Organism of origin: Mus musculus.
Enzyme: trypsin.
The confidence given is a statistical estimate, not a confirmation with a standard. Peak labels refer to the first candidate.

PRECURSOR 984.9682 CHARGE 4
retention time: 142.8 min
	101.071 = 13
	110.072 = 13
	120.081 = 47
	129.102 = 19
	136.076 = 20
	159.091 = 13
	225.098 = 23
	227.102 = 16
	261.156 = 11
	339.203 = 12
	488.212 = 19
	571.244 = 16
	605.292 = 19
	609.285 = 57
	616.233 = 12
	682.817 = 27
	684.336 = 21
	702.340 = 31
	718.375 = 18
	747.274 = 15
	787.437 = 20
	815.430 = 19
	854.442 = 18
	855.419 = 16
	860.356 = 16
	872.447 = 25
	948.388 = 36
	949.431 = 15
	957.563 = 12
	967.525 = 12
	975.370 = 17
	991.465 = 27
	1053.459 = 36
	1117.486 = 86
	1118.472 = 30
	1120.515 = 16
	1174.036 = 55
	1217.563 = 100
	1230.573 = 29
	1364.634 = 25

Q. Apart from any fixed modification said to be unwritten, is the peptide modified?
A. Yes, the peptide bears carbamidomethylation on C11.

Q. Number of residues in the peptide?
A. 33 amino acid residues.

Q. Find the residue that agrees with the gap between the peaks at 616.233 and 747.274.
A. Gap 131.041: methionine (M), residue mass 131.040.

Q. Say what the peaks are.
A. 261.156 y2+; 605.292 y5+; 718.375 y6+; 991.465 y9+; 1120.515 y10+; 1217.563 y11+; 609.285 y11++; 1364.634 y12+; 682.817 y12++; 225.098 b2+; 616.233 b5+; 747.274 b6+; 860.356 b7+; 975.370 b8+; 948.388 b15++; 1053.459 b17++; 1117.486 b18++; 1174.036 b19++; 1230.573 b20++; 129.102 y1-H2O+; 227.102 EP internal; 339.203 PLQ internal; 101.071 Q immonium; 110.072 H immonium; 120.081 F immonium; 136.076 Y immonium

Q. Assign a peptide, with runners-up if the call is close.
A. SHFEDMIDYFC(cam)AIHEPLQLLIFPEGTDLTENNK (99%)

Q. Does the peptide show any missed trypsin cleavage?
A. None were missed.

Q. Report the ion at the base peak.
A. For m/z 1217.563, the assignment is y11+: the last 11 residues (PEGTDLTENNK), charge 1+.

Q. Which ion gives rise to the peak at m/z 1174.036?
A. m/z 1174.036 represents b19++, namely the first 19 residues (SHFEDMIDYFCAIHEPLQL), charge 2+.